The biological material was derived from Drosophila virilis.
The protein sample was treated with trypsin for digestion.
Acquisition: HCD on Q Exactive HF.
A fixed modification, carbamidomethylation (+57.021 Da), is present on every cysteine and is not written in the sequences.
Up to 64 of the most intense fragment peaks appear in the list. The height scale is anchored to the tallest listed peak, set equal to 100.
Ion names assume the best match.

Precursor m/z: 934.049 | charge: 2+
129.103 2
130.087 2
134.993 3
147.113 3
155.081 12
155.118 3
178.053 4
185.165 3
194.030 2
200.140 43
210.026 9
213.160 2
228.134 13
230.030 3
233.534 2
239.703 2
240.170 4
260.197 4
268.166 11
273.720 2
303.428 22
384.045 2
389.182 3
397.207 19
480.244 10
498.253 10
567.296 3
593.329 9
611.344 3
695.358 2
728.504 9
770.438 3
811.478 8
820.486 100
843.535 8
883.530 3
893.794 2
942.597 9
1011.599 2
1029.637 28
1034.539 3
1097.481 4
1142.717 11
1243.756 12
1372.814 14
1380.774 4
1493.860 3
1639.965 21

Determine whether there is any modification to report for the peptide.
The answer is no.

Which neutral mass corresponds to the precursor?
Using (m/z − 1.00728) × 2, the mass is 1866.083 Da.

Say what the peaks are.
147.113 [y1]; 260.197 [y2]; 728.504 [y6]; 843.535 [y7]; 942.597 [y8]; 1029.637 [y9]; 1142.717 [y10]; 1243.756 [y11]; 1372.814 [y12]; 1639.965 [y15]; 820.486 [y15^2]; 228.134 [b2]; 1380.774 [b13]; 129.103 [y1-18]; 130.087 [y1-17]; 811.478 [y15-18^2]; 200.140 [a2]; 155.081 [internal-PG]; 268.166 [internal-IPG]; 397.207 [internal-PGIE]; 498.253 [internal-PGIET]; 611.344 [internal-PGIETI]

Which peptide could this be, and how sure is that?
NIPGIETISVDKLNLLK
Conf.: very strong